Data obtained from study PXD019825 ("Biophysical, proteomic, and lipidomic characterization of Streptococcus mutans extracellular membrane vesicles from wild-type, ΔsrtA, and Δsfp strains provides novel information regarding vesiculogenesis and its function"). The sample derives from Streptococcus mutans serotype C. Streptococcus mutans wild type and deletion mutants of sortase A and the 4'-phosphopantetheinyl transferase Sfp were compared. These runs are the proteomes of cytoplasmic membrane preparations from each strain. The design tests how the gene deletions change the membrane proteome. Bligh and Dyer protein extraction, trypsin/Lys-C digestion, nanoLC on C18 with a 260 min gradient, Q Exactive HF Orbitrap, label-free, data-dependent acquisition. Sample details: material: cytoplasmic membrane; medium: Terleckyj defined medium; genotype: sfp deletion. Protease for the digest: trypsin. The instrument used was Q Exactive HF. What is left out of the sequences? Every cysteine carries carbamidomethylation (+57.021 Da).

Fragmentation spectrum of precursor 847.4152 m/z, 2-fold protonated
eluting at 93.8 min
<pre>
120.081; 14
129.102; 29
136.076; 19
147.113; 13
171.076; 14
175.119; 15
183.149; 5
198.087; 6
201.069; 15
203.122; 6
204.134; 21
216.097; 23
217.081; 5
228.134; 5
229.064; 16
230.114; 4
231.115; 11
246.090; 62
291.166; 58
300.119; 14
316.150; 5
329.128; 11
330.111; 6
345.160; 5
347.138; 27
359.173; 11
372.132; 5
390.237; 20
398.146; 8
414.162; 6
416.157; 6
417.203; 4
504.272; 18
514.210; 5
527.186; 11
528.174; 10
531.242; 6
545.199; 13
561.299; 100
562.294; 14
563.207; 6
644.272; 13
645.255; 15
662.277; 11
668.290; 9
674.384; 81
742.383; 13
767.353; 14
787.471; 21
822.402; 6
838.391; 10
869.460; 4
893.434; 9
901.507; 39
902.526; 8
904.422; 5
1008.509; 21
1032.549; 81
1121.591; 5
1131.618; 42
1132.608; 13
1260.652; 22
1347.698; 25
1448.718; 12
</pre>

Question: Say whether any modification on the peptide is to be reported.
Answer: Modifications to report: none.

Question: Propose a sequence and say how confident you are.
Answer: MNTSEVMNIIGNVSGK
Estimated confidence: 0.99

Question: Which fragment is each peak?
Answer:
129.102	y1-H2O
147.113	y1
198.087	int NT-H2O
203.122	int VM-CO
204.134	y2
216.097	int NT
217.081	int SE
228.134	int NI
229.064	b2-NH3
231.115	int VM
246.090	b2
291.166	y3
316.150	int SEV
329.128	b3-H2O
330.111	b3-NH3
345.160	int VMN
347.138	b3
359.173	int MNI
390.237	y4
416.157	b4-H2O
504.272	y5
545.199	b5-H2O
561.299	y6
563.207	b5
644.272	b6-H2O
645.255	b6-NH3
662.277	b6
674.384	y7
787.471	y8
901.507	y9
1032.549	y10
1131.618	y11
1260.652	y12
1347.698	y13
1448.718	y14

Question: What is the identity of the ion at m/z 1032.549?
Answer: m/z 1032.549 is assigned as y10, that is, the last 10 residues (MNIIGNVSGK), charge 1+.

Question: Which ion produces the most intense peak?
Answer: Ion y6 is the peak at m/z 561.299: the last 6 residues (GNVSGK), charge 1+.

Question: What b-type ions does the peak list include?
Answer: b2, b3, b5 and b6.